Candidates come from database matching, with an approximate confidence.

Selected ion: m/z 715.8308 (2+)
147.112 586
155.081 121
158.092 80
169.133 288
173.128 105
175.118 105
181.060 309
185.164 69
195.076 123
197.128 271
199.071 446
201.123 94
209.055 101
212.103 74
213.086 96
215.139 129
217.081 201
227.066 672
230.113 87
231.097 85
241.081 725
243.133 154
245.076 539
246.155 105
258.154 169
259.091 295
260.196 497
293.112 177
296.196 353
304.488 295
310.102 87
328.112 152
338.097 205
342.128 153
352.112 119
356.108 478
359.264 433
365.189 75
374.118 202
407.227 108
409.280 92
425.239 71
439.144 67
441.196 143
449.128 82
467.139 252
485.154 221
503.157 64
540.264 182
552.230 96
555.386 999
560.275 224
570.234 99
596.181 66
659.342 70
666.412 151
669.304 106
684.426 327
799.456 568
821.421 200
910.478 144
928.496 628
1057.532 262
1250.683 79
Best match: EDEEEDEPVVIK
How sure: firm
Mods: none; Monoisotopic mass: 1429.6460 Da; Precursor mass error: +0.7 ppm; Explained intensity: 65%; Protein match: Targeting protein for Xklp2 (TPX2, Q9ULW0); Residues: 501-512; Protein's organism: Homo sapiens; Neutral mass: 1429.647 Da; Residues whose order the peaks leave open: E1-D2, P8-V9
Ion assignments: 147.11 y1, 169.13 int. PV-28, 197.13 int. PV, 217.08 a2, 227.07 b2-18, 231.10 int. EE-28, 241.08 int. EE-18, 245.08 b2, 259.09 int. EE, 260.20 y2, 296.20 int. PVV, 342.13 int. DEP, 356.11 b3-18, 359.26 y3, 374.12 b3, 409.28 int. PVVI, 425.24 int. EPVV, 441.20 int. DEPV, 485.15 b4-18, 503.16 b4, 555.39 y5, 666.41 y6-18, 684.43 y6, 799.46 y7, 910.48 y8-18, 928.50 y8, 1057.53 y9

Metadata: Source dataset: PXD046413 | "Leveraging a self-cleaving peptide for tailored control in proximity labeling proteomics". Source organism: Homo sapiens. Sample conditions: material: cells; extract: streptavidin pull-down of biotinylated proteins. Digestion: trypsin. The experiment used Q Exactive HF as its mass spectrometer. Multiply charged fragments may be listed at their singly charged m/z, since the data were charge-deconvoluted.